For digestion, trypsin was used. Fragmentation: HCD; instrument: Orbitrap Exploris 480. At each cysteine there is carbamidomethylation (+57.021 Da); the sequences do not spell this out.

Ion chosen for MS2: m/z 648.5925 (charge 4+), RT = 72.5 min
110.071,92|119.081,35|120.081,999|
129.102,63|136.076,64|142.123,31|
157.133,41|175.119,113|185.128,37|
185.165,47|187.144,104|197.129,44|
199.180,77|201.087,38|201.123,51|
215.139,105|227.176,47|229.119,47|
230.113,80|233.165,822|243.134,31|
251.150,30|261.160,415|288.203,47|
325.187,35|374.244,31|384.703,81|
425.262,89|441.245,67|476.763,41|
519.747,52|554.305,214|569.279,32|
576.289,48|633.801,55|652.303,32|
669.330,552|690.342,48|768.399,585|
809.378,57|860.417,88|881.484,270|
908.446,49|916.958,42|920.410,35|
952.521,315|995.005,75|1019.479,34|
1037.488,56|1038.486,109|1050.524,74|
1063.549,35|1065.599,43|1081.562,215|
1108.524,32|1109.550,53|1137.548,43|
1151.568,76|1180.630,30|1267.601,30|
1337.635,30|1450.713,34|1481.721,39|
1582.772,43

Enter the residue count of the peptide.
A total of 23 residues.

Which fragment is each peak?
F immonium = 120.08 | a2+ = 233.17 | y6+ = 768.40 | y5+ = 669.33 | b2+ = 261.16 | y8+ = 952.52 | y7+ = 881.48 | y9+ = 1081.56 | y4+ = 554.31 | y1+ = 175.12 | internal LT = 215.14 | internal LT-CO = 187.14 | H immonium = 110.07 | y3+ = 425.26 | y15++ = 860.42 | y6++ = 384.70 | internal TQ = 230.11 | internal LL-CO = 199.18 | y18++ = 995.01 | y19-NH3++ = 1050.52 | y7++ = 441.25 | y20++ = 1109.55 | internal EV-CO = 201.12 | y16-NH3++ = 908.45 | internal LL = 227.18 | internal EV = 229.12 | y2+ = 288.20 | internal LT-H2O = 197.13 | y14+ = 1582.77 | y16++ = 916.96 | internal AL-CO = 157.13 | y8++ = 476.76 | y13+ = 1481.72 | internal EA = 201.09 | internal AL = 185.13 | y9-H2O+ = 1063.55 | y5-NH3+ = 652.30 | b3+ = 374.24 | y10+ = 1180.63 | internal LH = 251.15

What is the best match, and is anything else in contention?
{"FLLTQGVLHTGDEVEALVDEHLR": "very high"}

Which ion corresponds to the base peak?
Ion: F immonium. m/z: 120.081. Corresponds to the immonium ion of phenylalanine.